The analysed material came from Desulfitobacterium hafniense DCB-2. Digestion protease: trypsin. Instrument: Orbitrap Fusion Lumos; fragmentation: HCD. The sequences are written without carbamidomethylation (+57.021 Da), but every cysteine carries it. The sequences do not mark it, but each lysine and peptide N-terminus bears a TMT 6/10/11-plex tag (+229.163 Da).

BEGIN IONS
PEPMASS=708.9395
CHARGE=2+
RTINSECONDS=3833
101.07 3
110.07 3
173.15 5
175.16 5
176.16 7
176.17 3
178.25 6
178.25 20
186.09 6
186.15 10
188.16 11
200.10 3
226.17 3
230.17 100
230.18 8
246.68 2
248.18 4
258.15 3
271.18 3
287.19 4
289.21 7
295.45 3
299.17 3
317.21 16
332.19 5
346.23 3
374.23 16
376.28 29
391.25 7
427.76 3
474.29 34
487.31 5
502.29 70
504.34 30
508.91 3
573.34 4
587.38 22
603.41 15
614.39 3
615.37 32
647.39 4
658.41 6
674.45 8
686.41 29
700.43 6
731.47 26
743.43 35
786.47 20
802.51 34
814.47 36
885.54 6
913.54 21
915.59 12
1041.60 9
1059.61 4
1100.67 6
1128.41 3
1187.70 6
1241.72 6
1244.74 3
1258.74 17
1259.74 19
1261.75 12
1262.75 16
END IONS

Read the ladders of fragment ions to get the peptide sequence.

The 2+ precursor ion, m/z 708.9395, has neutral mass 1415.864 Da.

y-ion ladder, read starting at the C-terminus, from H2O plus a proton (19.018):
y1 376.28: +357.26 = K(+229.16)
y2 504.34: +128.06 = Q
y3 603.41: +99.07 = V
y4 674.45: +71.04 = A
y5 731.47: +57.02 = G
y6 802.51: +71.04 = A
y7 915.59: +113.08 = L/I
y9 1100.67: +185.08 = a gap consistent with A + N, or G + Q
From: last y ion; to: whole peptide (MH+); difference: 316.20 = S with the terminal +229.16

The b ladder begins at 1.007 (a proton) and is read from the N-terminus:
b1 317.21: +316.20 = S with the terminal +229.16
b2 374.23: +57.02 = G
b3 502.29: +128.06 = Q
b4 615.37: +113.08 = L/I
b5 686.41: +71.04 = A
b6 743.43: +57.02 = G
b7 814.47: +71.04 = A
b8 913.54: +99.07 = V
b9 1041.60: +128.06 = Q
From the last b ion to the whole peptide (MH+, less water): 357.26 = K(+229.16)

Matched peptide: SGQIAGAVQK. Calculated mass: 1415.850 Da. Telling L from I takes more than these masses.

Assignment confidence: confident, 99%
Peak labels:
101.07 imm Q
186.09 internal GQ
200.10 internal AGA
230.17 cleaved tag
289.21 a1
299.17 internal GQI
317.21 b1
346.23 a2
374.23 b2
376.28 y1
474.29 a3
487.31 y2-NH3
502.29 b3
504.34 y2
587.38 a4
603.41 y3
615.37 b4
658.41 a5
674.45 y4
686.41 b5
700.43 p-NH3++
731.47 y5
743.43 b6
786.47 a7
802.51 y6
814.47 b7
885.54 a8
913.54 b8
915.59 y7
1041.60 b9
1100.67 y9